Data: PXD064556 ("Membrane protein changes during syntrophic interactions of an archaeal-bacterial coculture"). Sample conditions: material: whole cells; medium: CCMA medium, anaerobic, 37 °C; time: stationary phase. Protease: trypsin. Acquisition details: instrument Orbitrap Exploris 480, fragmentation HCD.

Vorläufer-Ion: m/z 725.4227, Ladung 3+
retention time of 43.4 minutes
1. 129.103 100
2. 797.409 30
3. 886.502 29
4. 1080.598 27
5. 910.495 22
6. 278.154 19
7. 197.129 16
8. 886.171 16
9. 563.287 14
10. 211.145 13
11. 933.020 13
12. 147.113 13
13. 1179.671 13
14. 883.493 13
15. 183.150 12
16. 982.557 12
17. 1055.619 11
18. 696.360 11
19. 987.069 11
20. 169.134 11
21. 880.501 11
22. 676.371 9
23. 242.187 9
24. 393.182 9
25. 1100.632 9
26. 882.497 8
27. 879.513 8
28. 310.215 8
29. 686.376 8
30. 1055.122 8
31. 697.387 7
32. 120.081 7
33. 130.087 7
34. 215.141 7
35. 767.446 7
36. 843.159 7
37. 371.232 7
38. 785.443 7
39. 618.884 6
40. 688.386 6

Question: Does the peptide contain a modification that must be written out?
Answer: No, none to report.

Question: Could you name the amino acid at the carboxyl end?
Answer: Lysine [K].

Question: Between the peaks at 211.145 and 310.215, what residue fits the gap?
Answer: It works out to 99.070, which fits valine (V) (residue mass 99.068).

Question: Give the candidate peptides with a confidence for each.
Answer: LPVVSEEKLVGIITSTDFVK (prob. 99%)

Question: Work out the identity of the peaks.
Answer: {"120.08": "Imm-F", "129.10": "y1-H2O", "130.09": "y1-NH3", "147.11": "y1", "183.15": "a2", "197.13": "y3 2+", "211.15": "b2", "310.22": "b3", "696.36": "y6", "797.41": "y7", "882.50": "b8", "883.49": "y16 2+", "910.50": "y8", "933.02": "y17 2+", "982.56": "y18 2+", "1080.60": "y10", "1179.67": "y11"}
Apparently also in the isolation window: LKELDVNLSKLLREQLSAGLIGIDMK (4+), giving b2 242.19, y2 278.15, b3 371.23, y3 393.18, y5 563.29, y6 676.37